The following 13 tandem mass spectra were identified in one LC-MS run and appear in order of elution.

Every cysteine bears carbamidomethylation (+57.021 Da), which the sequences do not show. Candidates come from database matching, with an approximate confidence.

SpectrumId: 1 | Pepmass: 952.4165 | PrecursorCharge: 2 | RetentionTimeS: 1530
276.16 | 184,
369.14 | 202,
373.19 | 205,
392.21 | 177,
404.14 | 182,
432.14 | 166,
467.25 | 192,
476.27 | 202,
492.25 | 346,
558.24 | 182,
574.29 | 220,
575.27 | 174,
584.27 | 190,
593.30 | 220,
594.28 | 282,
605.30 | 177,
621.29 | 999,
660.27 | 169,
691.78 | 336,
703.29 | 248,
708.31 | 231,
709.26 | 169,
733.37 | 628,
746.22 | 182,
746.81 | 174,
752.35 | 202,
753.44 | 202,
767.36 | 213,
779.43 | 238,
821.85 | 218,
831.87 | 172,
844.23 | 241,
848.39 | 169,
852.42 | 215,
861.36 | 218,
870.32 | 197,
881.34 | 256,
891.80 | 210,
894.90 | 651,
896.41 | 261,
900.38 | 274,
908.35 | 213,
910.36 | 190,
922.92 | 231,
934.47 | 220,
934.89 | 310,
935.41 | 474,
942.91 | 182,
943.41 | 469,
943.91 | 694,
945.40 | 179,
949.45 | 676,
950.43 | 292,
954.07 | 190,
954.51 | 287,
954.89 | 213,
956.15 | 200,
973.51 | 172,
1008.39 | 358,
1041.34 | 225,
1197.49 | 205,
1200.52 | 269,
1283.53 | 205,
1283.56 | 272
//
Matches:
1. DKFTESSCTDQESLEK (almost certain, 99%)
Interpreted peaks:
276.16: y2
373.19: b3-18
476.27: y4
492.25: b4
605.30: y5
621.29: b5
708.31: b6
733.37: y6
821.85: y14-18^2
848.39: y7
894.90: y15^2
943.41: precursor-18^2
943.91: precursor-17^2
949.45: y8
1283.53: y11

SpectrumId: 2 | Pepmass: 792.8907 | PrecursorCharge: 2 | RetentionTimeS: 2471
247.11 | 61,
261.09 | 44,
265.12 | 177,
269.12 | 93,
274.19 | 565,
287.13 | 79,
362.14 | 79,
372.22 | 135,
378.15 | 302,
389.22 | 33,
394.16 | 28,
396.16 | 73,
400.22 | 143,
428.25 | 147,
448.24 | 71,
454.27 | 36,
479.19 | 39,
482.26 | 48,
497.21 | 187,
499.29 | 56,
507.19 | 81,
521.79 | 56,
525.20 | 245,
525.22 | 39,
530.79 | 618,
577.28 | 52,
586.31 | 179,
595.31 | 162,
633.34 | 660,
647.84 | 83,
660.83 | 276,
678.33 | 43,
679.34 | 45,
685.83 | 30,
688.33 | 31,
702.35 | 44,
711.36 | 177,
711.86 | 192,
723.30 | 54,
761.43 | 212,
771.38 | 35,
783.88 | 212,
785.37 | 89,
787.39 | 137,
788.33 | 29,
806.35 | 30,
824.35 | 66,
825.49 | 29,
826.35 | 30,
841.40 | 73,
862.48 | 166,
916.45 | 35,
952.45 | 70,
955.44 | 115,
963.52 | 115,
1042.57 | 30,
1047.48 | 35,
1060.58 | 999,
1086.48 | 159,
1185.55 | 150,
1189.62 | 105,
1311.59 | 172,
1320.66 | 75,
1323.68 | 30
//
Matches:
1. YTMEPTTKPFDVR (almost certain, 99%)
Interpreted peaks:
247.11: b2-18
261.09: internal ME
265.12: b2
274.19: y2
362.14: internal TME
378.15: b3-18
389.22: y3
396.16: b3
428.25: internal PTTK
482.26: y8^2
497.21: a4
507.19: b4-18
521.79: y9-18^2
525.20: b4
530.79: y9^2
586.31: y10-18^2
595.31: y10^2
633.34: y5
660.83: y11^2
702.35: y12-18^2
711.36: y12^2
711.86: y12^2 M+1
723.30: b6
761.43: y6
783.88: precursor-18^2
806.35: b7-18
824.35: b7
862.48: y7
952.45: b8
963.52: y8
1042.57: y9-18
1060.58: y9
1189.62: y10
1311.59: b11
1320.66: y11

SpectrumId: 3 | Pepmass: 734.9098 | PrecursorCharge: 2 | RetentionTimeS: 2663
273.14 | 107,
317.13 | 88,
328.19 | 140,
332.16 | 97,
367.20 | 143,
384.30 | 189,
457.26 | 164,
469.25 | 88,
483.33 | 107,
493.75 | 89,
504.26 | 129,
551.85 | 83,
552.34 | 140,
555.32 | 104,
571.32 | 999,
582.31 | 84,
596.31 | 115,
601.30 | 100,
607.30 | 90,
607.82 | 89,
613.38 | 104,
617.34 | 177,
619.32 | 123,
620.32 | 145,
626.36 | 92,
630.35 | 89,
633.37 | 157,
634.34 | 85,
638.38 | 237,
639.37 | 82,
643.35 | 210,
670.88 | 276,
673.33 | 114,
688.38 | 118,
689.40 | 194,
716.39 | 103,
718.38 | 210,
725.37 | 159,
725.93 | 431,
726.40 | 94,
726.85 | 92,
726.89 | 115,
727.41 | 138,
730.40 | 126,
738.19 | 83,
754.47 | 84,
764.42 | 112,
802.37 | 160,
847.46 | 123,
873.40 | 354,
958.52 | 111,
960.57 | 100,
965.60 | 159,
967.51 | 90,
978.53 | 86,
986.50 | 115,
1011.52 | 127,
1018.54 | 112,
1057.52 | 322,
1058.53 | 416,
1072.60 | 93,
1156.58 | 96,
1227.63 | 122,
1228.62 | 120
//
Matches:
1. KIAVALAEYAYEK (highly likely, 90%)
Interpreted peaks:
483.33: b5
493.75: y8^2
673.33: y5
726.40: precursor-17^2
726.89: precursor-17^2 M+1
802.37: y6
873.40: y7
1057.52: y9
1058.53: y9 M+1
1156.58: y10
1227.63: y11
Probably co-isolated: KPLITDLALHYGK/2 at m/z 734.93, with y3 367.20, y4 504.26, y5 617.34, y6 688.38, b9 965.60

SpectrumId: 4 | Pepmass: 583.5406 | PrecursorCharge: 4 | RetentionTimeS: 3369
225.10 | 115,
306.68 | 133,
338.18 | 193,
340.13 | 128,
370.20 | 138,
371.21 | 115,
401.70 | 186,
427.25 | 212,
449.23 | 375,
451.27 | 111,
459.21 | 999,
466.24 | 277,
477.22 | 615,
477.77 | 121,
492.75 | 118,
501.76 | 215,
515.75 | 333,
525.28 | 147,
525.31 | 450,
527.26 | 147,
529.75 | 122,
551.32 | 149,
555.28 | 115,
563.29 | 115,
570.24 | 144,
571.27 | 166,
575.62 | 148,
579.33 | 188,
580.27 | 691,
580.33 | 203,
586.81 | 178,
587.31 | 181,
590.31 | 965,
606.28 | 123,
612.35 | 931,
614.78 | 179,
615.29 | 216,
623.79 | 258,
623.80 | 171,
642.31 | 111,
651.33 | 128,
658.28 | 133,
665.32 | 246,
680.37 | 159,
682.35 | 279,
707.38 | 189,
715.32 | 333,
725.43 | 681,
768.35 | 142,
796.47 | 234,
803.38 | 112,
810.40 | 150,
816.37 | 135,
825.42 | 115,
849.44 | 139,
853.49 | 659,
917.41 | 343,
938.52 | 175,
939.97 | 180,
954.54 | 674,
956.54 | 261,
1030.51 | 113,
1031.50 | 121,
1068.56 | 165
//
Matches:
1. TTHHLPDDLESMTGAISHLQK (almost certain, 99%)
Interpreted peaks:
225.10: internal SH
306.68: y5^2
338.18: internal ISH
401.70: b7^2
427.25: y8^2
449.23: a4
451.27: internal ISHL
459.21: b8^2
466.24: internal SHLQ
477.22: b4
477.77: y9^2
515.75: b9^2
525.31: y4
570.24: internal PDDLE
571.27: b10-18^2
580.27: b10^2
586.81: y11^2
587.31: y11^2 M+1
590.31: b5
612.35: y5
614.78: b11-18^2
615.29: b11-18^2 M+1
623.79: b11^2
651.33: y12^2
725.43: y6
768.35: b14^2
796.47: y7
853.49: y8
917.41: b8
954.54: y9
1030.51: b9
1068.56: y10-17

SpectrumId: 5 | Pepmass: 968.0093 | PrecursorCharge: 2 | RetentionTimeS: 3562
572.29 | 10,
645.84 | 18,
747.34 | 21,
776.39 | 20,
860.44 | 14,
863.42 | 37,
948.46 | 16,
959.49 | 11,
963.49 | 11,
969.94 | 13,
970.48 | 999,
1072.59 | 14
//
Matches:
1. LGEYHFLLVSPTSQSTR (highly likely, 90%)
Interpreted peaks:
747.34: b6
776.39: y7
860.44: b7
863.42: y8
959.49: precursor-17^2
1072.59: b9

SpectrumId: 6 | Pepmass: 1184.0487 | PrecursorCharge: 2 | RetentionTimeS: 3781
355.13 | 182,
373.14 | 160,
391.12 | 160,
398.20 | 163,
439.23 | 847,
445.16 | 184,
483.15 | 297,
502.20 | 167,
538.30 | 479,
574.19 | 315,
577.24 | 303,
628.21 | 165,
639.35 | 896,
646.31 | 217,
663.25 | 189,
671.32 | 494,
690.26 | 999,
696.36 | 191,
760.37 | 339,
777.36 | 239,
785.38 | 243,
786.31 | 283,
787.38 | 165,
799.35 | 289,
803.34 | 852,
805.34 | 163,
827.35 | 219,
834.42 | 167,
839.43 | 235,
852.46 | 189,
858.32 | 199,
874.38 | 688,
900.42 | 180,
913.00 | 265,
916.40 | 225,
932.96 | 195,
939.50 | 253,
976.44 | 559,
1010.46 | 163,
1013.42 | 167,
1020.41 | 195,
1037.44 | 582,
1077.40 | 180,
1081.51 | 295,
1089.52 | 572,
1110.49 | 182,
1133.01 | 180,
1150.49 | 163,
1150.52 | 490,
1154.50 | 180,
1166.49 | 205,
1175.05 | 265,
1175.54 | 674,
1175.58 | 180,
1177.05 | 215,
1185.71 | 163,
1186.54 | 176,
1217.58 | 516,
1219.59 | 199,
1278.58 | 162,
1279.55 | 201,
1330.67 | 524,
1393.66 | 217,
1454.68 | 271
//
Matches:
1. SCQENALAYLQLTDNNQQEK (highly likely, 90%)
Interpreted peaks:
646.31: y5
690.26: b6
760.37: y6
786.31: b7-17
803.34: b7
839.43: y14^2
874.38: b8
976.44: y8
1020.41: b9-17
1037.44: b9
1089.52: y9
1150.52: b10
1175.05: precursor-18^2
1175.54: precursor-17^2
1217.58: y10
1278.58: b11
1330.67: y11

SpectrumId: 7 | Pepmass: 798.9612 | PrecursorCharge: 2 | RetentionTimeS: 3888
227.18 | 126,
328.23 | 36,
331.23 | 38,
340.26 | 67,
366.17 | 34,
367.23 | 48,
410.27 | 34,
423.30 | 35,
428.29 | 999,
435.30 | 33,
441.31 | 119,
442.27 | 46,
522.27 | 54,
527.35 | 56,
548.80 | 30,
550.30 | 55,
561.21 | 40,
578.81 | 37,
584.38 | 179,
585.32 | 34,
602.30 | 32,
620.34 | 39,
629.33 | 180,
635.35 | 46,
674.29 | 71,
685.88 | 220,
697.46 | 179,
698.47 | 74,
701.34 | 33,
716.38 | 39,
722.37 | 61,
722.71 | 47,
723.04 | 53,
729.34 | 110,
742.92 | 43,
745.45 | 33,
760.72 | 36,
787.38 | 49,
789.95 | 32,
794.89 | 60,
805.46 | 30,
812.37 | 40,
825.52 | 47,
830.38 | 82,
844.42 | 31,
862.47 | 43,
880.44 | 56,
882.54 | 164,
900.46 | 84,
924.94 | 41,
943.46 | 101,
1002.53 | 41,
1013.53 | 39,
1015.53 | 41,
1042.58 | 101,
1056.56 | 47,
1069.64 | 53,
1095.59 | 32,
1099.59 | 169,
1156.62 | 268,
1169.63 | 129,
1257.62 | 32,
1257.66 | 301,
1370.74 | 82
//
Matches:
1. ILITGGCGQLGVPLAK (almost certain, 99%)
Interpreted peaks:
227.18: b2
328.23: internal LIT
331.23: y3
340.26: b3
367.23: internal LGVP
410.27: y4-18
423.30: b4-18
428.29: y4
441.31: b4
527.35: y5
550.30: y11^2
578.81: y12^2
584.38: y6
620.34: y13-18^2
629.33: y13^2
685.88: y14^2
697.46: y7
789.95: precursor-18^2
825.52: y8
882.54: y9
900.46: b9
1013.53: b10
1042.58: y10
1099.59: y11
1156.62: y12
1169.63: b12
1257.66: y13
1370.74: y14
Probably co-isolated: LDHGVLAVGYGTDSGKDYWLVK/3 at m/z 798.41, with b3 366.17, b5 522.27, b6 635.35, b8 805.46, y9 1095.59

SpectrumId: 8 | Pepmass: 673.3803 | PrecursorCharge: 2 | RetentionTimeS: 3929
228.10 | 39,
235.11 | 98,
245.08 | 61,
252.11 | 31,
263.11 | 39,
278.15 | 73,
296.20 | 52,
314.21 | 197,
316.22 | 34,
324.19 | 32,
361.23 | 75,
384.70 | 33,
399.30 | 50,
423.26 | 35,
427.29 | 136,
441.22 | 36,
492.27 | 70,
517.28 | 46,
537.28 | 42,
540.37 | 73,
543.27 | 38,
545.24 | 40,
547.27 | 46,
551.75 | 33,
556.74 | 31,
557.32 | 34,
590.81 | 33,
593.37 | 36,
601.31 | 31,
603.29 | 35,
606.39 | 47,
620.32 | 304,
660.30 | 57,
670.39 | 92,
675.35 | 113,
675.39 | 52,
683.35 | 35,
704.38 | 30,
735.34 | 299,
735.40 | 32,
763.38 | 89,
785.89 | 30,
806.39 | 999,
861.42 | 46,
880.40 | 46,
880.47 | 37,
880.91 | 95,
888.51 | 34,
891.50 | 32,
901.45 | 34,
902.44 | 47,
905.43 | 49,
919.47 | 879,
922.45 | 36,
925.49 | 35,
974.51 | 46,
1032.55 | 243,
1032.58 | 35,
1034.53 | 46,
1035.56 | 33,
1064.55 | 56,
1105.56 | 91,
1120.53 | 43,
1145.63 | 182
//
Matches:
1. TVLLLADQMVSR (almost certain, 99%)
Interpreted peaks:
296.20: b3-18
314.21: b3
361.23: y3
399.30: a4
427.29: b4
492.27: y4
540.37: b5
603.29: y5-17
620.32: y5
735.34: y6
806.39: y7
901.45: y8-18
902.44: y8-17
919.47: y8
1032.55: y9
1145.63: y10

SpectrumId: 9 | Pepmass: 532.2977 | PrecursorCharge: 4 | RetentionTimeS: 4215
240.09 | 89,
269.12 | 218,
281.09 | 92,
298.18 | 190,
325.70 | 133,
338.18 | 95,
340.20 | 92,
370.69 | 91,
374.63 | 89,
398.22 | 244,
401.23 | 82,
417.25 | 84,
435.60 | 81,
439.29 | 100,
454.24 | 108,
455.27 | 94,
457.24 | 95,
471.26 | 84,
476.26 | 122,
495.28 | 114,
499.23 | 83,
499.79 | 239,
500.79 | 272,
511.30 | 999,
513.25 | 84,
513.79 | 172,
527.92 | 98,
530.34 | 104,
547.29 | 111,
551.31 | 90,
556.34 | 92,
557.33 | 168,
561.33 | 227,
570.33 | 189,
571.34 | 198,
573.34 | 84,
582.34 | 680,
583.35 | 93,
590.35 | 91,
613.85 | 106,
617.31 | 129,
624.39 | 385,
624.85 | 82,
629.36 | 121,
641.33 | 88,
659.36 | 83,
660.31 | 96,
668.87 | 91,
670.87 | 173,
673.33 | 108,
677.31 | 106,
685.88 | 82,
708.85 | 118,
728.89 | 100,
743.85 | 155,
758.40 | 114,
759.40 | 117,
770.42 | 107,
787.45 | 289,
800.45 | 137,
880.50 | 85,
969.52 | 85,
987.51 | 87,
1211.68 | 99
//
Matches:
1. ERPAKPISFLAEYLLNHK (almost certain, 99%)
Interpreted peaks:
269.12: b2-17
298.18: internal PIS
340.20: b6^2
398.22: y3
454.24: b4
511.30: y4
513.79: b9^2
561.33: b10-18^2
570.33: b10^2
582.34: b5
624.39: y5
659.36: y11-17^2
770.42: y6-17
787.45: y6
969.52: y8-18

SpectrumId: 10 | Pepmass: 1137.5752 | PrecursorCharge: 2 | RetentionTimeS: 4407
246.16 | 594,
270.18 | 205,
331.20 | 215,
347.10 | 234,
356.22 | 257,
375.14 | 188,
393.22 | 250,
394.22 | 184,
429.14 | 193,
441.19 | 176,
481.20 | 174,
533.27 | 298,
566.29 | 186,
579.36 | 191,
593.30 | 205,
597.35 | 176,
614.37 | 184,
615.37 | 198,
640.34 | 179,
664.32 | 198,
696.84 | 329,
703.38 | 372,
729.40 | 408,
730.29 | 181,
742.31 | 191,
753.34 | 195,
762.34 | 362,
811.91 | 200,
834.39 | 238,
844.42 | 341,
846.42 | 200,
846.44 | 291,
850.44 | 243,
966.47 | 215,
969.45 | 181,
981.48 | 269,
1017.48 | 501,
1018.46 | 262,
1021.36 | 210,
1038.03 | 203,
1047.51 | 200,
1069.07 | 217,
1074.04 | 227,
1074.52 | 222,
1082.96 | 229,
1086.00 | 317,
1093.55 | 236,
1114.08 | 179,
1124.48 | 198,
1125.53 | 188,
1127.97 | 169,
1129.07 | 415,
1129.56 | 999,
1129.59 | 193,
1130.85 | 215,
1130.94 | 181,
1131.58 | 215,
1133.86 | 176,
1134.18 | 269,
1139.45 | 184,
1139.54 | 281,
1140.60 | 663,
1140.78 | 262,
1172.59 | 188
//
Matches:
1. KICVLDDHVAMAFAGLTADAR (highly likely, 90%)
Interpreted peaks:
246.16: y2
533.27: y5
597.35: b5-17
614.37: b5
703.38: y7
729.40: b6
844.42: b7
981.48: b8
1129.07: precursor-17^2

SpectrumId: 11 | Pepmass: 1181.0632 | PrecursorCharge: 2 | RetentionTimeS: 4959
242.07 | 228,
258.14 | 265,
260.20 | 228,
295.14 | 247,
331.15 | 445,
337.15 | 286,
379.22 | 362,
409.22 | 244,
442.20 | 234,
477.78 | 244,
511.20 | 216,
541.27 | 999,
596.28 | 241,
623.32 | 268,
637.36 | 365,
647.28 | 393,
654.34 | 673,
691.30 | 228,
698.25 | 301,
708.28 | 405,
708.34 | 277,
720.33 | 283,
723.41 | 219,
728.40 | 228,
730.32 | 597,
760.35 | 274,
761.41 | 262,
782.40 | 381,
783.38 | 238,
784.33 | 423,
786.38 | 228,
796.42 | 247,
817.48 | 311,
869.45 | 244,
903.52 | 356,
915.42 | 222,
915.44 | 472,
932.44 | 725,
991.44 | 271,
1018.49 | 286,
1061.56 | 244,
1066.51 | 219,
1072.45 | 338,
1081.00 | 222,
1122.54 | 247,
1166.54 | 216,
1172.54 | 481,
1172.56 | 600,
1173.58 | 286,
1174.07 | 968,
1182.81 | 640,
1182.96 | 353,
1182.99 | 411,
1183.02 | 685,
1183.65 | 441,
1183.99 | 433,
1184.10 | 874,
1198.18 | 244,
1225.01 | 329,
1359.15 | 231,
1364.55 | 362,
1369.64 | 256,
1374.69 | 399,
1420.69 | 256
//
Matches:
1. SPQEVLEYFNKLEMEDYAR (highly likely, 85%)
2. PSQEVLEYFNKLEMEDYAR (less likely, 5%)
Two adjacent residues could be the other way round.
Interpreted peaks (first sequence):
295.14: b3-18
409.22: y3
442.20: b4
541.27: b5
654.34: b6
708.34: y11^2
783.38: b7
784.33: y6
1172.54: precursor-17^2

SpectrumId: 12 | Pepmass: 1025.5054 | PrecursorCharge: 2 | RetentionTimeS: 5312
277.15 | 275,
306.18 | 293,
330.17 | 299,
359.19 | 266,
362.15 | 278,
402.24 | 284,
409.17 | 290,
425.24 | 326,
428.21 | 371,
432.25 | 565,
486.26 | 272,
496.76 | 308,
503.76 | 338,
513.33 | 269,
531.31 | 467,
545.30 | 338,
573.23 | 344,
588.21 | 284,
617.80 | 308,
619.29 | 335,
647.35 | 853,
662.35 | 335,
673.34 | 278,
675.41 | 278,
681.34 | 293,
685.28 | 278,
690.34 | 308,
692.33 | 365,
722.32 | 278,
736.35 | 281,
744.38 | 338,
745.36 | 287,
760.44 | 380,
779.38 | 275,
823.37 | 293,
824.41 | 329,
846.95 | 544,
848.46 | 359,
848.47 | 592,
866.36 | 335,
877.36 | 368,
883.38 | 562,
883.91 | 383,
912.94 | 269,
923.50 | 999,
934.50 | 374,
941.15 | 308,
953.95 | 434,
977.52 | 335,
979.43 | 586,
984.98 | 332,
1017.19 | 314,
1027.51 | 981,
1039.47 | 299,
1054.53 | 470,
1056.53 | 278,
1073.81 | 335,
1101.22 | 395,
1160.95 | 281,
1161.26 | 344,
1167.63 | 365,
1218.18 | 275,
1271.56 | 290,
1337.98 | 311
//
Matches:
1. EISNFEYLMYLNTISGR (highly likely, 90%)
Interpreted peaks:
330.17: b3
432.25: y4
647.35: y6
760.44: y7
866.36: b7-17
883.38: b7
923.50: y8
979.43: b8-17
1054.53: y9
1167.63: y10

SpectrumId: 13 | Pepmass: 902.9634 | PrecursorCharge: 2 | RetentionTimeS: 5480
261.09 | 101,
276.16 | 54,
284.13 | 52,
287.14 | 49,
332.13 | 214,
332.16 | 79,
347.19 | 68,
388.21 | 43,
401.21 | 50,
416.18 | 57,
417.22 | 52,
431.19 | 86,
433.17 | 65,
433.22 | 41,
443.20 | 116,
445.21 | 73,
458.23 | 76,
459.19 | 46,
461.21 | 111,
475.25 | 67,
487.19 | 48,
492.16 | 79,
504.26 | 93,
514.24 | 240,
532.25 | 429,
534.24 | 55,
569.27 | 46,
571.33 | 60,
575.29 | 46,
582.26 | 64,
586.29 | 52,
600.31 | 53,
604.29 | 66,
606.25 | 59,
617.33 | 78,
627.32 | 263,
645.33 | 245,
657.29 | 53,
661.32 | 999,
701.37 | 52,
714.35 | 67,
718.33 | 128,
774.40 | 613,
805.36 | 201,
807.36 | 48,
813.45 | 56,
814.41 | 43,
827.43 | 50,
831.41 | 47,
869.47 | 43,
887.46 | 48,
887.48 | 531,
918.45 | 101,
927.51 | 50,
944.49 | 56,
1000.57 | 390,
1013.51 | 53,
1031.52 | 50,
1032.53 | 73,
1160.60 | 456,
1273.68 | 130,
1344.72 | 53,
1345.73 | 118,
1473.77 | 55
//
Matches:
1. TVMEAICILLGEQAEK (almost certain, 99%)
Interpreted peaks:
261.09: internal ME
276.16: y2
332.13: internal MEA
332.16: b3
347.19: y3
443.20: b4-18
445.21: internal MEAI
458.23: y4-17
461.21: b4
475.25: y4
514.24: b5-18
532.25: b5
586.29: y5-18
604.29: y5
617.33: a6
627.32: b6-18
645.33: b6
661.32: y6
774.40: y7
805.36: b7
869.47: y8-18
887.48: y8
918.45: b8
1000.57: y9
1013.51: b9-18
1031.52: b9
1160.60: y10
1273.68: y11
1344.72: y12
1473.77: y13

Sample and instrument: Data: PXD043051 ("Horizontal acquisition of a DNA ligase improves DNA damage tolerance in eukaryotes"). Species sampled: Adineta vaga. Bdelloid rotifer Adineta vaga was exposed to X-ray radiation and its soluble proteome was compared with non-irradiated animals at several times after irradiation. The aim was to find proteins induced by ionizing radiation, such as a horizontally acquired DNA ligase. Sample conditions: material: whole animal soluble protein extract. Proteolytic enzyme: trypsin. Spectra from timsTOF Pro.